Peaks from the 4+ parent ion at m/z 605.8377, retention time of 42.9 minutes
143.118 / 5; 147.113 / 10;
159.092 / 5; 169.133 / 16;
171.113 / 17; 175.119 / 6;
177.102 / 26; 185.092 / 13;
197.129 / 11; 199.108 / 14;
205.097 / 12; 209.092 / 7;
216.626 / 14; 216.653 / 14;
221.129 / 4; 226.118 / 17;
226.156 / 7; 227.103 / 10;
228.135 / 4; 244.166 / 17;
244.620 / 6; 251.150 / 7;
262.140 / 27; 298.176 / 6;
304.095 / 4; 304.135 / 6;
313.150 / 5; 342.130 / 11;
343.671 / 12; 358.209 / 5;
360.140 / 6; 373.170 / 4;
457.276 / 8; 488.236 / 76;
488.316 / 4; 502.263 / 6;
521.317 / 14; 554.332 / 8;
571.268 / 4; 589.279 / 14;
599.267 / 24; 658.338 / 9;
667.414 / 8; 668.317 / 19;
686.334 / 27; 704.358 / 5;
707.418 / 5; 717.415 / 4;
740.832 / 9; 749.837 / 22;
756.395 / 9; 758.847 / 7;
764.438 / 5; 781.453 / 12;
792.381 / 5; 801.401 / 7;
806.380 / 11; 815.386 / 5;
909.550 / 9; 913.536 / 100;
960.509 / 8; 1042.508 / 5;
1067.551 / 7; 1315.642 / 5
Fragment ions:
y2: 244.166
b8: 781.453
y1: 147.113
y12^2+: 658.338
y14^2+: 756.395
b9: 909.550
y4: 457.276
b6: 554.332
b7: 667.414
y10: 1067.551
b2: 226.156
b8-NH3: 764.438
y6: 707.418
y3: 358.209
b5^2+: 221.129
Matches:
  KPGSALLNKPVTFGSSEHLVNPK | 99%
Modifications: none | Calculated monoisotopic mass: 2419.3223 Da | Mass error: -0.3 ppm | Explained intensity: 16% | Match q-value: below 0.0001 | Protein's organism: Bos taurus

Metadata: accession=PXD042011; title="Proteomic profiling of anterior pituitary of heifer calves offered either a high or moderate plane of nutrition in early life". This one is from Bos taurus. Conditions of this sample: material: anterior pituitary; treatment: high plane of nutrition; time: 21 weeks of age. The digestion used trypsin. Which instrument and fragmentation? Q Exactive HF and HCD.